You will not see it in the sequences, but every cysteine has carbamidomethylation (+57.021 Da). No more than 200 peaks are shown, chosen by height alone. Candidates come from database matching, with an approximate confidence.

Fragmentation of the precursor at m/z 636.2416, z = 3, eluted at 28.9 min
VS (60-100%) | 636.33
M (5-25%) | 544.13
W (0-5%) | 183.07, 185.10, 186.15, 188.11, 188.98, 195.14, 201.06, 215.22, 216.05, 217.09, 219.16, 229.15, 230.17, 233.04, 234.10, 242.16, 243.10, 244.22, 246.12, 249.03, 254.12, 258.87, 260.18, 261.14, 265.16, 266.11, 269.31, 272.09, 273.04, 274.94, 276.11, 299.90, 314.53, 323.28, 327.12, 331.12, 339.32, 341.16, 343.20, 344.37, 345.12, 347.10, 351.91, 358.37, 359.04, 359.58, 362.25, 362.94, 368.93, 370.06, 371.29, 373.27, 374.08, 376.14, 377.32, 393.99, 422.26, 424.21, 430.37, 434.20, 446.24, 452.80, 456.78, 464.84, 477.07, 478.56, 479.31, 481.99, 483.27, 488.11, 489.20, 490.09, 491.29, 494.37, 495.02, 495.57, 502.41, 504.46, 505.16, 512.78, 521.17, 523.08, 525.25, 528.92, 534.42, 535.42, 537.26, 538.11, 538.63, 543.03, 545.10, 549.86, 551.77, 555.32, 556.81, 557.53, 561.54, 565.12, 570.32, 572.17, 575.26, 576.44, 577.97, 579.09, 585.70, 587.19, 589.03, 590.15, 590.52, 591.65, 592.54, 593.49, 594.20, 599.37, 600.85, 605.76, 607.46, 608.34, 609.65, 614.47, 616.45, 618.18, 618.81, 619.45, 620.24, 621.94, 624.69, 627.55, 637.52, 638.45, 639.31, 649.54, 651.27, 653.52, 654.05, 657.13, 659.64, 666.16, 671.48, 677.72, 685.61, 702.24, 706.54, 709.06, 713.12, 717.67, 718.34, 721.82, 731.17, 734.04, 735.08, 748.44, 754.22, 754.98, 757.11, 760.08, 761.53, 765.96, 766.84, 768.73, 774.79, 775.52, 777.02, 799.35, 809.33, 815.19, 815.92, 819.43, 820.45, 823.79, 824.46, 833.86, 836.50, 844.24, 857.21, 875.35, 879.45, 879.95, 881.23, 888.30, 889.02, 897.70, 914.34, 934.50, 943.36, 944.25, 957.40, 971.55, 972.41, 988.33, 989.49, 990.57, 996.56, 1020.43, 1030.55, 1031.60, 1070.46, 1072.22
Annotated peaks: y15-H2O 2+ at 879.45, y15 2+ at 888.30, y2 at 234.10, y14 2+ at 823.79, y7 at 819.43, y3 at 347.10, b2 at 261.14, y5 at 575.26, y4 at 446.24, b3 at 376.14, y8 at 934.50, y9 2+ at 525.25, y7 isotope at 820.45
Suggested sequence: MEDDHDDDDDEEVISK (confidence 99%)
Modified residues: none
Elemental formula: C74H111N19O38S
Calculated monoisotopic mass: 1905.7058 Da
Precursor error: -1.5 ppm
Protein: General transcription factor 3C polypeptide 1 (Gtf3c1, Q8K284)
Organism: Mus musculus
Neutral mass: 1905.703 Da
Residues the ladder does not order: D4-D7, D10-E11, S15-K16

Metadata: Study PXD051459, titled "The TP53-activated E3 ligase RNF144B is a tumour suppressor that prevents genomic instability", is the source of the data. organism=Mus musculus. The study asks which proteins the TP53 target E3 ubiquitin ligase RNF144B controls during suppression of transformation. Oncogene-expressing (E1A and HRas G12V) mouse embryonic fibroblasts carrying a control shRNA against Renilla luciferase or an shRNA against Rnf144b were compared by label-free steady-state proteomics in three biological replicates each. Conditions of this sample: material: oncogene-expressing (E1A, HRas G12V) mouse embryonic fibroblasts; genotype: control shRNA (Renilla); medium: DMEM with 10% FBS. enzyme=trypsin. Note that the data were acquired on Orbitrap Eclipse with HCD fragmentation. MS2 resolution: low (0.5 m/z tolerance).